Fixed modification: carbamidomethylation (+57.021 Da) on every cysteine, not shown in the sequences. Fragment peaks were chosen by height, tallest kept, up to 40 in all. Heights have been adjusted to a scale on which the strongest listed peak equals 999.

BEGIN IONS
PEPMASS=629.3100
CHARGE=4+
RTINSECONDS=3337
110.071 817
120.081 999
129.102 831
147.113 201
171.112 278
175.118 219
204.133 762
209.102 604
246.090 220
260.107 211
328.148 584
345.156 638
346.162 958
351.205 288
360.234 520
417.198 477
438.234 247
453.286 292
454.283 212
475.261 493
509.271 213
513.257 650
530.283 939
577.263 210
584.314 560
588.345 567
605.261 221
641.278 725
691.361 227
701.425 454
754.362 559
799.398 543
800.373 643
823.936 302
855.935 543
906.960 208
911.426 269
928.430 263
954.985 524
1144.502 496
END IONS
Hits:
1. VCHAHPTLSEAFREANLAASFGK at M+1, 15%
2. VCHAHPTLSEAFREAN(+0.98)LAASFGK, 10%
Measured neutral mass: 2513.211 Da (M+1 peak)
Ions assigned (first sequence):
m/z 120.081: immonium F
m/z 346.162: int(HAH)
m/z 129.102: y1-H2O
m/z 110.071: immonium H
m/z 204.133: y2
m/z 799.398: y15++
m/z 855.935: y16++
m/z 954.985: y18++
m/z 351.205: y3
m/z 438.234: y4
m/z 691.361: y13++
m/z 605.261: b5
m/z 509.271: y5
m/z 260.107: b2
m/z 577.263: a5
m/z 147.113: y1

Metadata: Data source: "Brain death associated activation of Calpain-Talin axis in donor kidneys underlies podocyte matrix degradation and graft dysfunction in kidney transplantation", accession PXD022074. Sample organism: Homo sapiens. Protease: trypsin. MS used: Q Exactive HF.